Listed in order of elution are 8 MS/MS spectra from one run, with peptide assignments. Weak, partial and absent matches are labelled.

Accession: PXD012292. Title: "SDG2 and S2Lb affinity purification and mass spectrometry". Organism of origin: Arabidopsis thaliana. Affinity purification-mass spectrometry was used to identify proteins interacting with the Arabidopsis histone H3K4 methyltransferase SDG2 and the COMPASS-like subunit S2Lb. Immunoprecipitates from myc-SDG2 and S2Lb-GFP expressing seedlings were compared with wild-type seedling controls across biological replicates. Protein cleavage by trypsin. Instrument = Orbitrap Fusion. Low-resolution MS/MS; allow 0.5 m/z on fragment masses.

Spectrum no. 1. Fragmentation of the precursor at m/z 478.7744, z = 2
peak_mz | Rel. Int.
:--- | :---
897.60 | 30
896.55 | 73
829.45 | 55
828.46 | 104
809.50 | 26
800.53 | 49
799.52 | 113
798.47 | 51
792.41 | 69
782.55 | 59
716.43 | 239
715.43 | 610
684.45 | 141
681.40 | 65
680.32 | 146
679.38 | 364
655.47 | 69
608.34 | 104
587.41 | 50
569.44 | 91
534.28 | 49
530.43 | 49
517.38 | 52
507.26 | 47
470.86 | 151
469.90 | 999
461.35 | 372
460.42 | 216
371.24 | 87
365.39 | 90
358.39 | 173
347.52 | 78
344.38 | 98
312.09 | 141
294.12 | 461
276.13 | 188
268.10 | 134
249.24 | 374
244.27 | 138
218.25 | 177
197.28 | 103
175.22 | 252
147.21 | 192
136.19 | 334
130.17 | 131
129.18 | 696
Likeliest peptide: none found

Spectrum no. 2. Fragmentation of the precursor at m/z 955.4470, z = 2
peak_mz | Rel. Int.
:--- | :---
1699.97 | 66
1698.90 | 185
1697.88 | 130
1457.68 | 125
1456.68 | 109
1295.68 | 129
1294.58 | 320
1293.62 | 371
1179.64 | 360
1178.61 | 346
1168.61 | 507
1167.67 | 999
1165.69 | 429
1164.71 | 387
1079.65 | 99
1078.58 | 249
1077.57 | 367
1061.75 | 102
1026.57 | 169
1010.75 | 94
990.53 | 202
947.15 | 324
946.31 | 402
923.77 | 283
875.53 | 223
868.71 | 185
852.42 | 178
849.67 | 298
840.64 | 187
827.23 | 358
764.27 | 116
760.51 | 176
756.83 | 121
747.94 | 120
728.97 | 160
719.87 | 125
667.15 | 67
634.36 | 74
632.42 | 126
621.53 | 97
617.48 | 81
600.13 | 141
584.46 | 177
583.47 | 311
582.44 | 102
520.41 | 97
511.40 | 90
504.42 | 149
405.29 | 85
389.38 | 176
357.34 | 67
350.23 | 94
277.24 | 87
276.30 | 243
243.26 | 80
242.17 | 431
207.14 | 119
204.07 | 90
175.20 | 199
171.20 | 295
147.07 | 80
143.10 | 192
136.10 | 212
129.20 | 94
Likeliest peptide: no peptide assigned

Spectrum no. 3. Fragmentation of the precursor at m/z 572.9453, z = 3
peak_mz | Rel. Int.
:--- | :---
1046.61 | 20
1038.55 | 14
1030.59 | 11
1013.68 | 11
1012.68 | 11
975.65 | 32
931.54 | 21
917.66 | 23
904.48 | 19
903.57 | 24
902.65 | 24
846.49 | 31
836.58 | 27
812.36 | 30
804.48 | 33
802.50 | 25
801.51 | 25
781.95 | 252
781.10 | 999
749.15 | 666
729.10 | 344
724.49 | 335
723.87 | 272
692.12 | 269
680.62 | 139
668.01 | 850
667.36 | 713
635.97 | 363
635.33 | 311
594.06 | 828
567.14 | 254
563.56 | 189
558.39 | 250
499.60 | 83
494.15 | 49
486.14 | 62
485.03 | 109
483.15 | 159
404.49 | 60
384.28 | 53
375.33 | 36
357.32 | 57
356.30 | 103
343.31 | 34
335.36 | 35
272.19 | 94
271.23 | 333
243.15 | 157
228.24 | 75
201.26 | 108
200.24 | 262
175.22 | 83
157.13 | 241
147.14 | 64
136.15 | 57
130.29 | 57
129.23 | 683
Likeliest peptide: RNSQLSREM(ox)NFYR
Reliability: 0.40
Identified fragments: 781.10 is y12(2+); 129.23 is a1; 271.23 is b2; 723.87 is y11(2+); 567.14 is parent-18(3+); 157.13 is y1-18; 483.15 is y11(3+); 243.15 is a2 or y3(2+); 680.62 is y10(2+); 485.03 is y3; 175.22 is y1

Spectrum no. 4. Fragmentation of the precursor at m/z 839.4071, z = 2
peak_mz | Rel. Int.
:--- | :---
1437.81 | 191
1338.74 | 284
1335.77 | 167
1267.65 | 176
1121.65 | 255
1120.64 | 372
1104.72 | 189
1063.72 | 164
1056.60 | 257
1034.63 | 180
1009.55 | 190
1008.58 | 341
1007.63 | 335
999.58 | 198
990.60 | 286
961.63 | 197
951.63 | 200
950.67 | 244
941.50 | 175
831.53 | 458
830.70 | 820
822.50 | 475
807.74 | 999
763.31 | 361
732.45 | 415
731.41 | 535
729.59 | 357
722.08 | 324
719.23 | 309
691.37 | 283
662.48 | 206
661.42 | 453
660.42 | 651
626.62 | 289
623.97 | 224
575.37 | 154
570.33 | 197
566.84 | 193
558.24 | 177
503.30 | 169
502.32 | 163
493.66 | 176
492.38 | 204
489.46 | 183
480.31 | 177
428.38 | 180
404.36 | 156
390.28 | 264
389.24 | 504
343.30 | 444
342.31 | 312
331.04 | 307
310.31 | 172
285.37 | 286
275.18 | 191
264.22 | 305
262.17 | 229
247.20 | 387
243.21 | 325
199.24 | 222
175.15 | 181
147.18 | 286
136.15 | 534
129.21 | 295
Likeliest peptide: QGVC(cam)IGLNEVM(ox)ASAGR
Reliability: 0.60
Identified fragments: 830.70 is parent-18(2+); 1120.64 is y11; 1121.65 is y11 M+1; 950.67 is y9; 175.15 is y1; 558.24 is b5; 1063.72 is y10

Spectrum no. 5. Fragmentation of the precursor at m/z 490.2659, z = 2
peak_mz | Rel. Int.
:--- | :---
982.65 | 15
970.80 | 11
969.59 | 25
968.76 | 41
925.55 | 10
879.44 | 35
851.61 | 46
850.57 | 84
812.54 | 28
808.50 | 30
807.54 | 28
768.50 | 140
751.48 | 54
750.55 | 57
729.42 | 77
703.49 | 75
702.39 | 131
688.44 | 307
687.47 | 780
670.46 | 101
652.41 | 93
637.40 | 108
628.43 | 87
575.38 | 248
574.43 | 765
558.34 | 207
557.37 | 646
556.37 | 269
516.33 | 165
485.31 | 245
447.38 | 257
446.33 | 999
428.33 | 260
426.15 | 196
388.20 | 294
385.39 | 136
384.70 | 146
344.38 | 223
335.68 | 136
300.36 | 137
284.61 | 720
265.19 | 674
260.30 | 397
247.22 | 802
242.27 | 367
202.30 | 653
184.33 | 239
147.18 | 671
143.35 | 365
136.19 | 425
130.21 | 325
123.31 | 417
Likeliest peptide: EYLQWLK
Reliability: 0.98
Identified fragments: 446.33 is y3; 687.47 is y5; 574.43 is y4; 265.19 is a2; 147.18 is y1; 136.19 is Imm-Y; 260.30 is y2; 242.27 is y2-18; 688.44 is y5 M+1; 388.20 is b3-18; 556.37 is y4-18; 428.33 is y3-18; 447.38 is y3 M+1; 575.38 is y4 M+1; 344.38 is y5(2+); 516.33 is b4-18; 702.39 is b5-18; 670.46 is y5-17; 850.57 is y6; 851.61 is y6 M+1

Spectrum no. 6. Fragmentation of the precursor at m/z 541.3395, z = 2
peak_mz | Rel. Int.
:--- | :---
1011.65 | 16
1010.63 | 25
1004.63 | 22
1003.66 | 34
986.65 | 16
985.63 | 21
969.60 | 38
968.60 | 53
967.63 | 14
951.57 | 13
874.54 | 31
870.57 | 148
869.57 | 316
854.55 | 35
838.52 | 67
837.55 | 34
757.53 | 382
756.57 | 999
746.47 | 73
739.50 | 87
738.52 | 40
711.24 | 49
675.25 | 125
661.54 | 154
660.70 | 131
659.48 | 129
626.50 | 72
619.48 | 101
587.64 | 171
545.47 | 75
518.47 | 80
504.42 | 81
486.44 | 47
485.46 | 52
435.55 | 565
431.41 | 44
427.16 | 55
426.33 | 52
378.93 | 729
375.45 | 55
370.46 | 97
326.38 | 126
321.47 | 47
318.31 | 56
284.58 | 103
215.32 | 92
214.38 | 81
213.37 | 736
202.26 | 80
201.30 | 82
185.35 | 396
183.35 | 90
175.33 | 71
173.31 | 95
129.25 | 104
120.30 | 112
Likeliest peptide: LVLPNGSILR
Reliability: 0.90
Identified fragments: 756.57 is y7; 213.37 is b2; 378.93 is y7(2+); 435.55 is y8(2+); 185.35 is a2; 757.53 is y7 M+1; 869.57 is y8; 870.57 is y8 M+1; 659.48 is y6; 326.38 is b3; 739.50 is y7-17; 545.47 is y5; 175.33 is y1; 968.60 is y9; 426.33 is y8-18(2+); 738.52 is y7-18; 969.60 is y9 M+1

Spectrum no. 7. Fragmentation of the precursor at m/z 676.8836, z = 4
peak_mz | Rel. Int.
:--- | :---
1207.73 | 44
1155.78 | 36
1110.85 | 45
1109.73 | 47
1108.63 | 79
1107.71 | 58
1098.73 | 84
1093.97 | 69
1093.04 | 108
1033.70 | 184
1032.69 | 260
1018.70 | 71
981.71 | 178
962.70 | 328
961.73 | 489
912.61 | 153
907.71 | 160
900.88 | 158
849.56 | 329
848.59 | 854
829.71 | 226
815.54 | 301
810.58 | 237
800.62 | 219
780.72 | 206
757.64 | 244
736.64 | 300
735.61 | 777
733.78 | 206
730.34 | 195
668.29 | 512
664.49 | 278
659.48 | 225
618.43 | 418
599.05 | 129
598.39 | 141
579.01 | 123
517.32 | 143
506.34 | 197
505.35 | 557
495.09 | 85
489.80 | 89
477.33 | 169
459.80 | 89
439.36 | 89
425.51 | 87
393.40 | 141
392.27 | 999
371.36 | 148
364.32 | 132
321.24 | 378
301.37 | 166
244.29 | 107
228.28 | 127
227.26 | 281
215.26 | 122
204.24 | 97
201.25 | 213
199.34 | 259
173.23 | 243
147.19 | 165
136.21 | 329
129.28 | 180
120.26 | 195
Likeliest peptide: no reliable match

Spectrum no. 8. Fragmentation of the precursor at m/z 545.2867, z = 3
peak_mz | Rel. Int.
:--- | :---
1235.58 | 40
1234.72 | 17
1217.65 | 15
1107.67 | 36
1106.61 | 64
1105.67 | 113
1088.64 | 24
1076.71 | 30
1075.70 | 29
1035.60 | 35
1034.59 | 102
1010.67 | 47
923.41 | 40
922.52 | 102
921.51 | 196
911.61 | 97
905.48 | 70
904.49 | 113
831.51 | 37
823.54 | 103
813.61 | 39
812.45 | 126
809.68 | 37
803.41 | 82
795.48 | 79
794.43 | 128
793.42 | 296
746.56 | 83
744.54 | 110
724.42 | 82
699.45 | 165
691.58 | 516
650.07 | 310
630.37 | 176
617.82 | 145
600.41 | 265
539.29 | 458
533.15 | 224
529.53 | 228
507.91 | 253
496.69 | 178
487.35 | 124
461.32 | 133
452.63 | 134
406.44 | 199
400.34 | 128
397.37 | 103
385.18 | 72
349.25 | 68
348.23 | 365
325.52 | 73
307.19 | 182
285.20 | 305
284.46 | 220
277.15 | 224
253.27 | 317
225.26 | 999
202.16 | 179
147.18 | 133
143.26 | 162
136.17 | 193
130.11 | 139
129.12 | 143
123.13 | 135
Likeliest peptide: not identified